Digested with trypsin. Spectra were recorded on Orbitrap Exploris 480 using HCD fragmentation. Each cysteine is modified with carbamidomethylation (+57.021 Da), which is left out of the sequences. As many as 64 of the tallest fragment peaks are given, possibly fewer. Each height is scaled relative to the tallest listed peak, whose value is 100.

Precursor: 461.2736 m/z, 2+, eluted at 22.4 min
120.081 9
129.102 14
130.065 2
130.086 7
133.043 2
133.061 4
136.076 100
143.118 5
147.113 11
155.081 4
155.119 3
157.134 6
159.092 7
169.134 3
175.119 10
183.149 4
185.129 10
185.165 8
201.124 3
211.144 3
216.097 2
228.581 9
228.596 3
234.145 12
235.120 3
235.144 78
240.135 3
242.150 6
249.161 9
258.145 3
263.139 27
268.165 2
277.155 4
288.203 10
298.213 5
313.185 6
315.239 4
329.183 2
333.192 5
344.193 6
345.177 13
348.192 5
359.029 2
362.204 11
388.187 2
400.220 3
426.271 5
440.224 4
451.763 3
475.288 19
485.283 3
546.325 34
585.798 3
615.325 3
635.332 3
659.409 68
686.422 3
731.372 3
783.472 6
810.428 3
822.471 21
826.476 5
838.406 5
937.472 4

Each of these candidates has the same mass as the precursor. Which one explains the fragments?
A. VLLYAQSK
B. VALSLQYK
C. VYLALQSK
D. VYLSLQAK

Pick C, VYLALQSK. b and y ion matches: 4 for A, 2 for B, 8 for C and 5 for D.

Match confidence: very strong
Matched peaks: 129.102 (y1-H2O); 130.086 (y1-NH3); 136.076 (Y immonium); 147.113 (y1); 157.134 (int LA-CO); 185.129 (int LA); 216.097 (int QS); 234.145 (y2); 235.144 (a2); 242.150 (int LQ); 249.161 (int YL-CO); 263.139 (b2); 277.155 (int YL); 298.213 (int LAL); 313.185 (int ALQ); 329.183 (int LQS); 344.193 (y3-H2O); 345.177 (y3-NH3); 348.192 (int YLA); 362.204 (y3); 400.220 (int ALQS); 426.271 (int LALQ); 475.288 (y4); 546.325 (y5); 659.409 (y6); 822.471 (y7)